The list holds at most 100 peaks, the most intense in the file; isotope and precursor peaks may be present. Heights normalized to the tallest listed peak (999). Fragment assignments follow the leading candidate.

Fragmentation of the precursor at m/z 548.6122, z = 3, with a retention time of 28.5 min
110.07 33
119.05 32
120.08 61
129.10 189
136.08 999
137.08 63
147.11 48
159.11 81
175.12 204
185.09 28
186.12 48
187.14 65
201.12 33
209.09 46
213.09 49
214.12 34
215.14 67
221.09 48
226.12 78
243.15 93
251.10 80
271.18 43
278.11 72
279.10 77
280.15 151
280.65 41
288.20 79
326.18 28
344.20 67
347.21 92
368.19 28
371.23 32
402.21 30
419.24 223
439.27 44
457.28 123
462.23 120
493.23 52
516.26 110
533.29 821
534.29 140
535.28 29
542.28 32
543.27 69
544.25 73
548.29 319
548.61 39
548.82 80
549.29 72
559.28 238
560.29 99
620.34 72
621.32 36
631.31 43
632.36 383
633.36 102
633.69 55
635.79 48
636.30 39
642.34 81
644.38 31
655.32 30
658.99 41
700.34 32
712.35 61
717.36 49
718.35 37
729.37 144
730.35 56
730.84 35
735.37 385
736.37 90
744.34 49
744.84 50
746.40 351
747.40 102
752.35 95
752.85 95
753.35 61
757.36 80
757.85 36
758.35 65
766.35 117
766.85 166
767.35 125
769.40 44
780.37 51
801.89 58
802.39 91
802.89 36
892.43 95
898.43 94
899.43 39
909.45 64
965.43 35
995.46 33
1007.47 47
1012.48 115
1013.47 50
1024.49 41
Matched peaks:
- 175.12: y1 +R
- 288.20: y2 +L
- 419.24: y3 +M
- 533.29: y4 +N
- 632.36: y5 +V
- 746.40: y6 +N
- 1024.49: y8 +DY
- 243.15: b2 +NK
- 344.20: b3 +T
- 457.28: b4 +L
- 620.34: b5 +Y
- 735.37: b6 +D
- 368.19: b6^2
- 898.43: b7 +Y
- 1012.48: b8 +N
- 271.18: y2-NH3
- 402.21: y3-NH3
- 516.26: y4-NH3
- 729.37: y6-NH3
- 892.43: y7-NH3
- 1007.47: y8-NH3
- 226.12: b2-NH3
- 326.18: b3-H2O
- 439.27: b4-H2O
- 717.36: b6-H2O
- 718.35: b6-NH3
- 548.61: p^3
- 186.12: internal NV-CO
- 187.14: internal TL-CO
- 214.12: internal NV
- 215.14: internal TL
- 251.10: internal YD-CO
- 278.11: internal YN
- 279.10: internal YD
- 136.08: imm(Y)
- 137.08: imm(Y) iso1
- 534.29: y4 iso1
- 633.36: y5 iso1
- 736.37: b6 iso1
- 747.40: y6 iso1
- 899.43: b7 iso1
Best hit: NKTLYDYNVNMLR
P(correct): 0.98
Mods: none | Elemental formula: C72H114N20O22S | Calculated mass: 1642.8137 Da | Error: +0.6 ppm | Backbone bonds with an ion: 11 of 12 | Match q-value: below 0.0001 | Source protein: Methylmalonyl-CoA mutase (Celly_0245, F0RH42) | Taxon: Cellulophaga lytica | Order not shown by the fragments: N1-K2

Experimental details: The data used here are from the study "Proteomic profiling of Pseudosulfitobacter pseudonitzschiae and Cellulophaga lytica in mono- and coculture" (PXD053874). Species listed for the study: Cellulophaga lytica and Pseudosulfitobacter pseudonitzschiae. The sample: material: cells from agar colonies; medium: RMAR agar (1.2% agar). For digestion, trypsin was used. MS instrument: Orbitrap Exploris 480 | fragmentation: HCD.